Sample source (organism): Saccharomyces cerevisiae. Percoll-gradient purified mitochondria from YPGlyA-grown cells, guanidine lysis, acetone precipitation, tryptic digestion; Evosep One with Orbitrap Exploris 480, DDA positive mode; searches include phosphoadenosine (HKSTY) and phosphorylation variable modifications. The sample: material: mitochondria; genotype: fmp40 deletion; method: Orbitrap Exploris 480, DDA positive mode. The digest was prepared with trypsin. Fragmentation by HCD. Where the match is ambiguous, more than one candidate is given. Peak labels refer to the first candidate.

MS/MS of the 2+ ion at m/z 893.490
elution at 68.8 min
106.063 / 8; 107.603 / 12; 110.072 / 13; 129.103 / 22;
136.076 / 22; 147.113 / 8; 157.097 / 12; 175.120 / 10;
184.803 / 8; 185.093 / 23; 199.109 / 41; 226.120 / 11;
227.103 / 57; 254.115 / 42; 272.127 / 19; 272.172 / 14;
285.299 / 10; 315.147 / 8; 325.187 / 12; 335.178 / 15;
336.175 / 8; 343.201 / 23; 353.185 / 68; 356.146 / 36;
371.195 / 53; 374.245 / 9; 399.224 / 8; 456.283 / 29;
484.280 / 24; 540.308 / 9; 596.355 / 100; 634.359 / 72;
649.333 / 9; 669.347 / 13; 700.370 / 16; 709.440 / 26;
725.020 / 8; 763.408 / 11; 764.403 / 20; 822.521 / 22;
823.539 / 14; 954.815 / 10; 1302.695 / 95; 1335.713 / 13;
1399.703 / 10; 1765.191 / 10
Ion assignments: 129.103 is y1-H2O; 136.076 is immonium Y; 147.113 is y1; 157.097 is a2; 185.093 is b2; 199.109 is internal PE-CO; 227.103 is internal PE; 254.115 is b3-H2O; 272.127 is b3; 343.201 is a4; 353.185 is b4-H2O; 371.195 is b4; 374.245 is y3; 456.283 is a5; 484.280 is b5; 540.308 is internal PESIL; 634.359 is y5; 669.347 is internal PESILE; 763.408 is y6; 1302.695 is y11
Peptide: SPSVIPESILEPYNIK, probability 99%
Monoisotopic mass: 1784.9560 Da; Explained intensity: 60%; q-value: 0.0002; From protein: Aspartate--tRNA ligase, mitochondrial (MSD1, P15179); Protein's organism: Saccharomyces cerevisiae; Neutral mass: 1784.965 Da; Order not fixed by the main ion series: S1-P2, P6-L10, P12-Y13, N14-I15